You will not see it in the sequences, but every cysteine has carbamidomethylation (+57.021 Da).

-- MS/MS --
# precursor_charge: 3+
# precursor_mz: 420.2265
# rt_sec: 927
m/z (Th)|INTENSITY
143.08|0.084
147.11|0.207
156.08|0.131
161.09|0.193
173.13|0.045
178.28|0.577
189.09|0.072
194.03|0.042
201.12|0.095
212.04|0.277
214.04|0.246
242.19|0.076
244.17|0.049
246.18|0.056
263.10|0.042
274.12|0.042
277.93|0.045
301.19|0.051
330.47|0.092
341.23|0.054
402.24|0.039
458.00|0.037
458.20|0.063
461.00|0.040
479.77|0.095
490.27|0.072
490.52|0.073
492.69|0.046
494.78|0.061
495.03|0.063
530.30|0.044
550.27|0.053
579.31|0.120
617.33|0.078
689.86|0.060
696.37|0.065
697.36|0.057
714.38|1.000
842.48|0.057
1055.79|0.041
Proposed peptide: TSDLKPSQTGPK
Conf.: 0.99
Modifications: none | Precursor mass error: +0.9 ppm | Explained intensity: 45% | Cleavages seen: 10 of 11 | Protein match: Storkhead-box protein 1 (STOX1, Q6ZVD7) | Species: Homo sapiens
Peaks accounted for:
| m/z | ion |
|---|---|
| 147.11 | y1 |
| 244.17 | y2 |
| 301.19 | y3 |
| 402.24 | y4 |
| 530.30 | y5 |
| 617.33 | y6 |
| 714.38 | y7 |
| 842.48 | y8 |
| 579.31 | y11++ |
| 189.09 | b2 |
| 696.37 | y7-H2O |
| 697.36 | y7-NH3 |
| 161.09 | a2 |
| 242.19 | int. LK |

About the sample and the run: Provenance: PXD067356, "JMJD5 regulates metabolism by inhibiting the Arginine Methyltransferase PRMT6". The study's record names Homo sapiens and Mus musculus. Protease for the digest: trypsin. These are HCD spectra acquired on Orbitrap Fusion Lumos.